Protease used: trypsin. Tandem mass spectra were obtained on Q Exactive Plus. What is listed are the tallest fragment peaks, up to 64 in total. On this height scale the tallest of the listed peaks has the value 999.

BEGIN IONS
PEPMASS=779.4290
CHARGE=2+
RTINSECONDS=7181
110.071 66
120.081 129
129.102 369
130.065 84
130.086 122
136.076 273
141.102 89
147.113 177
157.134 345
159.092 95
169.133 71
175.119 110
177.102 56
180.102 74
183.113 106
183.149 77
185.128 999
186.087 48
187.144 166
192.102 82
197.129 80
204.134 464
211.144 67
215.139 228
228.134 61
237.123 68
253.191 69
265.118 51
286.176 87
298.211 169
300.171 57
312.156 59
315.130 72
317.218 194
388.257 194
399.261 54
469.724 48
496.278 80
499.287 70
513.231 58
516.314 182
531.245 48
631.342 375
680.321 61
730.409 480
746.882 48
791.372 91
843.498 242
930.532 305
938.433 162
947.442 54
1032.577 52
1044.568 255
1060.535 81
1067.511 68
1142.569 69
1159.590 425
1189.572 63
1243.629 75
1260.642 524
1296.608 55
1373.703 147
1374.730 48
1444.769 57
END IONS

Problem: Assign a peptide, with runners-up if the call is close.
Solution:
  IALTDNSIVDQALGK (prob. 99%)

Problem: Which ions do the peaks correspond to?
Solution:
b_2 185.128
y_12 1260.642
y_7 730.409
y_2 204.134
y_11 1159.590
y_6 631.342
y_1-H2O 129.102
a_2 157.134
y_9 930.532
y_10 1044.568
y_8 843.498
internal LT 215.139
y_4 388.257
y_3 317.218
y_5 516.314
y_1 147.113
b_3 298.211
internal LT-CO 187.144
y_1-NH3 130.086
internal ALT 286.176
internal LT-H2O 197.129
b_5-H2O 496.278
y_12-NH3 1243.629
internal DQA 315.130
y_5-NH3 499.287
y_11-NH3 1142.569
y_14 1444.769
b_4 399.261

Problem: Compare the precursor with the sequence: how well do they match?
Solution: m/z (calc) = 779.4278; error = +1.6 ppm.